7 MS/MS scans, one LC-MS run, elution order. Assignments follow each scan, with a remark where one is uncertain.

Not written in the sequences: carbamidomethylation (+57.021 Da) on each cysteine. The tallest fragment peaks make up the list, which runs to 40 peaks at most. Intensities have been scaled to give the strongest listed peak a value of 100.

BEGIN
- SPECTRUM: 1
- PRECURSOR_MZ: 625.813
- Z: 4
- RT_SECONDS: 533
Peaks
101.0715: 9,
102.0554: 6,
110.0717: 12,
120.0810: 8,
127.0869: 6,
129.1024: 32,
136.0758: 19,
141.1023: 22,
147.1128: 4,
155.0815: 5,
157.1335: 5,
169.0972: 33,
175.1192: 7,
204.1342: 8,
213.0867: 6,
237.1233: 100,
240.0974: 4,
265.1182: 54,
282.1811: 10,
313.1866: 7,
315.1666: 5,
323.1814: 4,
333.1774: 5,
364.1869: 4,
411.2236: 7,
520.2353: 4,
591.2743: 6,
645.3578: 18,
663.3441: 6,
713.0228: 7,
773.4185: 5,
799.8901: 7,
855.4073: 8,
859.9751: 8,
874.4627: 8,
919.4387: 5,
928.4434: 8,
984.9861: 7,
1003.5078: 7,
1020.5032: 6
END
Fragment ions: y1 147.1128 | y2 204.1342 | y3 333.1774 | y6 2+ 323.1814 | y8 773.4185 | y9 874.4627 | y10 1003.5078 | y13 2+ 663.3441 | y16 2+ 799.8901 | y19 2+ 984.9861 | y21 3+ 713.0228 | b2 265.1182 | b3 364.1869 | b6 645.3578 | b18 2+ 928.4434 | y1-H2O 129.1024 | y3-H2O 315.1666 | b16-H2O 2+ 855.4073 | b18-H2O 2+ 919.4387 | a2 237.1233 | internal-PA-CO 141.1023 | internal-PA 169.0972 | internal-PAL 282.1811 | internal-PSK 313.1866 | internal-PALE 411.2236 | imm. Q 101.0715 | imm. E 102.0554 | imm. H 110.0717 | imm. Y 136.0758
Possible sequences: {"TYVPALEQSADGHKETGAPSKEGK": "secure"}

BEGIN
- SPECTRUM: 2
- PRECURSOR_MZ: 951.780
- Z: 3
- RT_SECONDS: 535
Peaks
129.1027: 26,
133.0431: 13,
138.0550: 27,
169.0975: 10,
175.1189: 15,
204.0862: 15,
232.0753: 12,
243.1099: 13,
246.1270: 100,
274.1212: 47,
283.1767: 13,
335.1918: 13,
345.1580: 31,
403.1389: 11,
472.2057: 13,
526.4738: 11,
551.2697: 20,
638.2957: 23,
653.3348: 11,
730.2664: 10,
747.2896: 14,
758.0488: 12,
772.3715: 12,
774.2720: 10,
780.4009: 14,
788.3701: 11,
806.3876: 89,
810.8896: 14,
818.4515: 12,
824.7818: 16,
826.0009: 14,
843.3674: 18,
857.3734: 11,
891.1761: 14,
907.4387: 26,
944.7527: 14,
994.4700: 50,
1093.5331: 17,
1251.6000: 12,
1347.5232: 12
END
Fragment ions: y3 335.1918 | y5 551.2697 | y6 638.2957 | y8 806.3876 | y9 907.4387 | y10 994.4700 | y11 1093.5331 | y13 1251.6000 | b2 274.1212 | b3 345.1580 | b6 747.2896 | y1-H2O 129.1027 | y8-H2O 788.3701 | b6-NH3 730.2664 | a1 133.0431 | a2 246.1270 | internal-PA 169.0975 | internal-AC 232.0753 | internal-QN 243.1099 | internal-PGK 283.1767 | internal-CQN 403.1389 | internal-PASSE 472.2057 | internal-PGKQNQ 653.3348
Possible sequences: {"CIACQNPGKQNQTTSAVSTPASSETSK selected as M+1": "probable"}

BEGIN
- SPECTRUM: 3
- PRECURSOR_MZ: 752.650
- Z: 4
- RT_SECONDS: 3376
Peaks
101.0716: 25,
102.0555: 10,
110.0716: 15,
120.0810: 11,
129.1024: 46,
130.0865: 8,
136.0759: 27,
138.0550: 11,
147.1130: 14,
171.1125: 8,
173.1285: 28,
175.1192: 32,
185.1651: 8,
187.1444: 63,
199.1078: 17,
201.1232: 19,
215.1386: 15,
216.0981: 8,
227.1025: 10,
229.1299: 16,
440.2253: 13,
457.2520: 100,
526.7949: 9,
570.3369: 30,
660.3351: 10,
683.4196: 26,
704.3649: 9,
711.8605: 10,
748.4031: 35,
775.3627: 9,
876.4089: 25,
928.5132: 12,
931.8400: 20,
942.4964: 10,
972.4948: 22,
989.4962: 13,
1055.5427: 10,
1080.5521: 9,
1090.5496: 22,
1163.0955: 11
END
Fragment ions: y1 175.1192 | y4 457.2520 | y4 2+ 229.1299 | y5 570.3369 | y6 683.4196 | y24 3+ 931.8400 | b2 215.1386 | b6 748.4031 | b16 2+ 942.4964 | b18 2+ 1055.5427 | b20 2+ 1163.0955 | y4-NH3 440.2253 | b19-NH3 2+ 1090.5496 | a2 187.1444 | internal-PT-CO 171.1125 | internal-PT 199.1078 | internal-SQ 216.0981 | internal-PE 227.1025 | imm. Q 101.0716 | imm. E 102.0555 | imm. Y 136.0759
Possible sequences: {"TIYVRDPTSNKQQRPVPESQLLPGQR": "probable"}

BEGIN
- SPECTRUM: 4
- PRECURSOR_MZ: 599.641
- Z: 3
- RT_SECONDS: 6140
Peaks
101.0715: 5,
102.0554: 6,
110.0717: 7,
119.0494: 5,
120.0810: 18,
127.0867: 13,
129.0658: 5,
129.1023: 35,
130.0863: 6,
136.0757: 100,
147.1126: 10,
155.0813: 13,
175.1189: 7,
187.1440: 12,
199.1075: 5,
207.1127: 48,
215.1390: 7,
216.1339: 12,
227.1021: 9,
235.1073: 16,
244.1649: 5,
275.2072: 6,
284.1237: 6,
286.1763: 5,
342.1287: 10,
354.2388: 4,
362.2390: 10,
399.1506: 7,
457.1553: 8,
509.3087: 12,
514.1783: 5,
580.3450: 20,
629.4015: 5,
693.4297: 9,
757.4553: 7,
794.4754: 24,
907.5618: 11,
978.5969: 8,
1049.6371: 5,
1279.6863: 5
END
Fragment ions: y1 147.1126 | y2 275.2072 | y3 362.2390 | y4 509.3087 | y5 580.3450 | y6 693.4297 | y7 794.4754 | y8 907.5618 | y9 978.5969 | y10 1049.6371 | y12 1279.6863 | b2 235.1073 | y1-H2O 129.1023 | y1-NH3 130.0863 | a2 207.1127 | internal-AG-CO 101.0715 | internal-GP-CO 127.0867 | internal-AG 129.0658 | internal-GP 155.0813 | internal-IT-CO 187.1440 | internal-PE-CO 199.1075 | internal-IT 215.1390 | internal-SK 216.1339 | internal-PE 227.1021 | internal-GPE 284.1237 | internal-AIT 286.1763 | internal-PED 342.1287 | internal-GPED 399.1506 | internal-PEDD 457.1553 | imm. E 102.0554 | imm. F 120.0810 | imm. Y 136.0757
Possible sequences: {"YAGPEDDAAITLAFSKK": "secure"}

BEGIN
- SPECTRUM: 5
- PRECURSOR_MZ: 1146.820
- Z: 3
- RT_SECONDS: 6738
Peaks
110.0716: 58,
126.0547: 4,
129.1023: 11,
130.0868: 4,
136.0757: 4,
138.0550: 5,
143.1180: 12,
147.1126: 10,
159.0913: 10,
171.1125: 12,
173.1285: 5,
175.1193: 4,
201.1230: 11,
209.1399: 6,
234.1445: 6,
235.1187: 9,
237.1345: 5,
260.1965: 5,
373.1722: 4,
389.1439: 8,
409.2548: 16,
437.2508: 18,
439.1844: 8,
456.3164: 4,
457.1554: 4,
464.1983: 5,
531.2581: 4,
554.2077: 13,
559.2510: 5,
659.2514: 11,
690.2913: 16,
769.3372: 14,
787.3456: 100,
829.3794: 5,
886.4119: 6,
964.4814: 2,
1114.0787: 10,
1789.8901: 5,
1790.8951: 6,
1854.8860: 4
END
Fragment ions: y1 147.1126 | y2 234.1445 | y4 464.1983 | y6 690.2913 | y7 787.3456 | y8 886.4119 | b2 171.1125 | b4 373.1722 | b5 559.2510 | y1-H2O 129.1023 | y1-NH3 130.0868 | a2 143.1180 | a5 531.2581 | internal-SDW 389.1439 | internal-PPED 439.1844 | internal-PEDD 457.1554 | internal-PPEDD 554.2077 | imm. W 159.0913
Possible sequences: {"AVSDWIDEQEKGSSEQAESDNMDVPPEDDSK selected as M+1": "favoured"}

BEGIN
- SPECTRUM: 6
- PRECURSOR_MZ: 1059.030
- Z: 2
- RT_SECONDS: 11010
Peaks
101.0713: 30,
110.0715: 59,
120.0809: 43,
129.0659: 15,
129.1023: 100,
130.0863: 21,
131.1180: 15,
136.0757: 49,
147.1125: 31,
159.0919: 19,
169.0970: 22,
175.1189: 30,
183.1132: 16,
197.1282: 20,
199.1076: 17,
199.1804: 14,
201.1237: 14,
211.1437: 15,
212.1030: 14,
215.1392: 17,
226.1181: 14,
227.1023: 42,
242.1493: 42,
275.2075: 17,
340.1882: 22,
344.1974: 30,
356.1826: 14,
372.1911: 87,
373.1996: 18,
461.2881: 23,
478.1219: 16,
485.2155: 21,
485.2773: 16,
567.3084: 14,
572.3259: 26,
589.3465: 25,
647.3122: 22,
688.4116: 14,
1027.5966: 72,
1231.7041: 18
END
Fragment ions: y1 147.1125 | y2 275.2075 | y3 461.2881 | y4 589.3465 | y5 688.4116 | y8 1027.5966 | b3 372.1911 | b4 485.2773 | y1-H2O 129.1023 | y1-NH3 130.0863 | y4-NH3 572.3259 | a3 344.1974 | internal-PEL 340.1882 | internal-CDSD 478.1219 | imm. Q 101.0713 | imm. F 120.0809 | imm. W 159.0919
Possible sequences: {"[Gln->pyro-Glu]-QFILQCDSDPELVQWKK": "probable"}

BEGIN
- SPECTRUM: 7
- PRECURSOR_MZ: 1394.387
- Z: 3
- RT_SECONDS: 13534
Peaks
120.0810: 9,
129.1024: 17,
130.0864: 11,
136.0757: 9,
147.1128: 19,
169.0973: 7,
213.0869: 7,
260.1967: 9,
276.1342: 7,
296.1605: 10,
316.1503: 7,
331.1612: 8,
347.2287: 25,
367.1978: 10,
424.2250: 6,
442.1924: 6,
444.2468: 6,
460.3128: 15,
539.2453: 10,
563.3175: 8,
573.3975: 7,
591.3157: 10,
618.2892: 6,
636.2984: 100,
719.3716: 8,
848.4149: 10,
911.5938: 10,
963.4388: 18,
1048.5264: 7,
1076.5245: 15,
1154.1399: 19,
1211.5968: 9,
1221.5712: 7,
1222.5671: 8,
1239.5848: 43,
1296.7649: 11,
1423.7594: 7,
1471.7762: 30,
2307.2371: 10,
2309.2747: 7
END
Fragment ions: y1 147.1128 | y2 260.1967 | y3 347.2287 | y4 460.3128 | y5 573.3975 | y9 911.5938 | y13 1296.7649 | y22 2+ 1154.1399 | y29 2+ 1471.7762 | b3 331.1612 | b4 444.2468 | b5 591.3157 | b5 2+ 296.1605 | b6 719.3716 | b7 848.4149 | b8 963.4388 | b9 1076.5245 | b10 1239.5848 | y1-H2O 129.1024 | y1-NH3 130.0864 | b10-H2O 1221.5712 | b10-NH3 1222.5671 | a5 563.3175 | a9 1048.5264 | a10 1211.5968 | internal-PA 169.0973 | internal-PD 213.0869 | internal-FQ 276.1342 | internal-SDL 316.1503 | internal-PPTA 367.1978 | internal-PTAGPD 539.2453 | imm. F 120.0810 | imm. Y 136.0757
Possible sequences: {"KSDLFQEDLYPPTAGPDPALTAEEWLGGRDAGPLLISLK": "probable"}

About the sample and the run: Organism: Homo sapiens. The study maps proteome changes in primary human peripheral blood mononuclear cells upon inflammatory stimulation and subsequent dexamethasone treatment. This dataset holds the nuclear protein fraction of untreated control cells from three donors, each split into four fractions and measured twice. Conditions of this sample: material: peripheral blood mononuclear cells; treatment: untreated control; extract: nuclear proteins; method: Q Exactive LC-MS/MS. Protease used: trypsin. For these spectra the fragmentation method was HCD.